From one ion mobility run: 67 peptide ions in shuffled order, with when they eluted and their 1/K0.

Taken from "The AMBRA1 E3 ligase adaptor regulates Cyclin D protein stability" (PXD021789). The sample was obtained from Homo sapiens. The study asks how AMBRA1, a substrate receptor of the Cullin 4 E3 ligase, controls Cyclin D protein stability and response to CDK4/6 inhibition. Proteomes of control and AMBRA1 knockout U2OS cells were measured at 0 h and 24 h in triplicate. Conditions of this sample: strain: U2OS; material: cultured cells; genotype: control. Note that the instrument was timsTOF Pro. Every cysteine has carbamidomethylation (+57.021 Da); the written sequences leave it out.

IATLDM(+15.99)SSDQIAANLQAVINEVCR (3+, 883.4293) RT 36.9 min; 1/K0 = 1.093
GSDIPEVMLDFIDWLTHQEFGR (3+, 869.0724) RT 47.0 min; 1/K0 = 0.985
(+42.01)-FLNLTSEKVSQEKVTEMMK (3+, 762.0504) RT 26.9 min; 1/K0 = 0.906
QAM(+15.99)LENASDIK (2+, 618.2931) RT 8.8 min; 1/K0 = 0.929
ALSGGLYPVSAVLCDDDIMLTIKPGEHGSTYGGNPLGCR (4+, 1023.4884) RT 32.7 min; 1/K0 = 1.113
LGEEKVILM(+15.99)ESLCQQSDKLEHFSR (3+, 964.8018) RT 29.1 min; 1/K0 = 1.026
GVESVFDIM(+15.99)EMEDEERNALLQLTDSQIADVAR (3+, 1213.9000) RT 37.8 min; 1/K0 = 1.133
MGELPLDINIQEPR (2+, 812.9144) RT 26.2 min; 1/K0 = 1.070
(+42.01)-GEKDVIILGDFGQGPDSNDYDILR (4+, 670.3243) RT 35.9 min; 1/K0 = 0.930
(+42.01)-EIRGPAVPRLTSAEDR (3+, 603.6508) RT 26.2 min; 1/K0 = 0.933
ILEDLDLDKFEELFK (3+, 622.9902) RT 34.9 min; 1/K0 = 0.881
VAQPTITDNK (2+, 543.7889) RT 6.8 min; 1/K0 = 0.875
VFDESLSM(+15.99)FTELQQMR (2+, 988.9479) RT 27.1 min; 1/K0 = 1.153
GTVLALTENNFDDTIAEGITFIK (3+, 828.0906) RT 36.9 min; 1/K0 = 1.085
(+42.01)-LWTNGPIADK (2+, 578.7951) RT 13.9 min; 1/K0 = 0.899
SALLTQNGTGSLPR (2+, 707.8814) RT 16.4 min; 1/K0 = 1.001
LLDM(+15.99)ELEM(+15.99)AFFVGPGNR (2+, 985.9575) RT 30.1 min; 1/K0 = 1.166
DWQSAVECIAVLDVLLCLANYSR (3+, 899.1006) RT 47.1 min; 1/K0 = 1.131
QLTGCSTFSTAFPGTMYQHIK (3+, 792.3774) RT 38.7 min; 1/K0 = 1.040
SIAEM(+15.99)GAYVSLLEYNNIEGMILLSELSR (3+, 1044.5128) RT 43.0 min; 1/K0 = 1.084
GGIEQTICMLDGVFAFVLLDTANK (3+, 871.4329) RT 47.1 min; 1/K0 = 1.103
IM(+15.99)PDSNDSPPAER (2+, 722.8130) RT 10.0 min; 1/K0 = 0.975
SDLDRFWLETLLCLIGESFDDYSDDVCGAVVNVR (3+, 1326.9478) RT 47.1 min; 1/K0 = 1.200
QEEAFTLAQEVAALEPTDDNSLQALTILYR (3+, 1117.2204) RT 40.0 min; 1/K0 = 1.139
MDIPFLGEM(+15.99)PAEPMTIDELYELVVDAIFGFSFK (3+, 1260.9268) RT 47.3 min; 1/K0 = 1.249
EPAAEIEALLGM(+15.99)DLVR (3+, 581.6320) RT 32.9 min; 1/K0 = 0.897
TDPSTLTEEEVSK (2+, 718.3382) RT 12.0 min; 1/K0 = 0.984
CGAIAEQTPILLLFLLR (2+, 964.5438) RT 44.9 min; 1/K0 = 1.164
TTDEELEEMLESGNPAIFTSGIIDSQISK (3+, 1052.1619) RT 37.6 min; 1/K0 = 1.099
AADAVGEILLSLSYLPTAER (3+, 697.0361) RT 31.8 min; 1/K0 = 0.975
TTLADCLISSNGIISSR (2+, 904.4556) RT 24.8 min; 1/K0 = 1.126
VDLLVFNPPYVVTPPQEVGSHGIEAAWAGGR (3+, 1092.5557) RT 34.2 min; 1/K0 = 1.148
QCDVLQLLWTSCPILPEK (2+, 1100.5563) RT 36.1 min; 1/K0 = 1.239
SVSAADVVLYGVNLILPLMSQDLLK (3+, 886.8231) RT 47.1 min; 1/K0 = 1.164
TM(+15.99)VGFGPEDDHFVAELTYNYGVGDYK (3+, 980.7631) RT 29.3 min; 1/K0 = 1.029
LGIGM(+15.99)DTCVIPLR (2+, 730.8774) RT 23.2 min; 1/K0 = 1.021
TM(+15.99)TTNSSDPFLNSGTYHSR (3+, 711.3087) RT 13.7 min; 1/K0 = 0.901
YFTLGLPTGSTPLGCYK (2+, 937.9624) RT 28.4 min; 1/K0 = 1.141
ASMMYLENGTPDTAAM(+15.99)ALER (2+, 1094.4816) RT 22.6 min; 1/K0 = 1.235
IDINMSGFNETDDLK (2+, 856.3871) RT 22.8 min; 1/K0 = 1.089
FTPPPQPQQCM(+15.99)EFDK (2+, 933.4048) RT 15.0 min; 1/K0 = 1.106
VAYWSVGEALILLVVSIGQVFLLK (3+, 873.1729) RT 47.5 min; 1/K0 = 1.122
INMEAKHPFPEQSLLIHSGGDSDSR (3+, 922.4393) RT 32.3 min; 1/K0 = 1.049
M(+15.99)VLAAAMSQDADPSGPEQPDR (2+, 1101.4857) RT 20.8 min; 1/K0 = 1.206
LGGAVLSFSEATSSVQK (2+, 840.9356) RT 21.6 min; 1/K0 = 1.126
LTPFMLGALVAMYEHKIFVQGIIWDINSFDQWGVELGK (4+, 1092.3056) RT 46.9 min; 1/K0 = 1.063
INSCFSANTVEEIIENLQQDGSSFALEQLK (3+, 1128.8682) RT 44.1 min; 1/K0 = 1.130
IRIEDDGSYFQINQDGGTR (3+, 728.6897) RT 19.5 min; 1/K0 = 0.900
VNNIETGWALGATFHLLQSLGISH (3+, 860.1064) RT 42.1 min; 1/K0 = 0.979
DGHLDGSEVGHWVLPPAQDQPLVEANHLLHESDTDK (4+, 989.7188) RT 27.6 min; 1/K0 = 1.146
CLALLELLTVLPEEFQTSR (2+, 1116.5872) RT 46.3 min; 1/K0 = 1.251
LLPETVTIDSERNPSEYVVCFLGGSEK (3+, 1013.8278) RT 31.4 min; 1/K0 = 1.063
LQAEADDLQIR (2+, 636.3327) RT 15.1 min; 1/K0 = 0.930
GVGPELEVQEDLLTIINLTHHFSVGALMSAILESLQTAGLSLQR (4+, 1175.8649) RT 47.1 min; 1/K0 = 1.118
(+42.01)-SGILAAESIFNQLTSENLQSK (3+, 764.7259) RT 22.6 min; 1/K0 = 0.994
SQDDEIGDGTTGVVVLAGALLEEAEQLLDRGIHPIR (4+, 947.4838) RT 47.0 min; 1/K0 = 1.134
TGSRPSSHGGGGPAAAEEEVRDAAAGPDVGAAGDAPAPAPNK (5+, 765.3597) RT 15.9 min; 1/K0 = 1.063
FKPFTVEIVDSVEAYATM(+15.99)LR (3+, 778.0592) RT 37.7 min; 1/K0 = 0.964
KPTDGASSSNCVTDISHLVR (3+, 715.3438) RT 16.8 min; 1/K0 = 0.913
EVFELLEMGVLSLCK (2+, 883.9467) RT 39.0 min; 1/K0 = 1.122
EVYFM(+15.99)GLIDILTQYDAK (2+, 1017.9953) RT 39.5 min; 1/K0 = 1.189
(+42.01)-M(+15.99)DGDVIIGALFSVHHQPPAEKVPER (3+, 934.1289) RT 28.8 min; 1/K0 = 1.024
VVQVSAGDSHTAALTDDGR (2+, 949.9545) RT 11.8 min; 1/K0 = 1.189
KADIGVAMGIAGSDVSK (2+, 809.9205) RT 17.3 min; 1/K0 = 1.072
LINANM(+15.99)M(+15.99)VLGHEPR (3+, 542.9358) RT 13.2 min; 1/K0 = 0.857
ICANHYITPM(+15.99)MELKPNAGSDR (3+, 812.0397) RT 16.9 min; 1/K0 = 0.969
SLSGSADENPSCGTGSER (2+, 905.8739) RT 6.4 min; 1/K0 = 1.052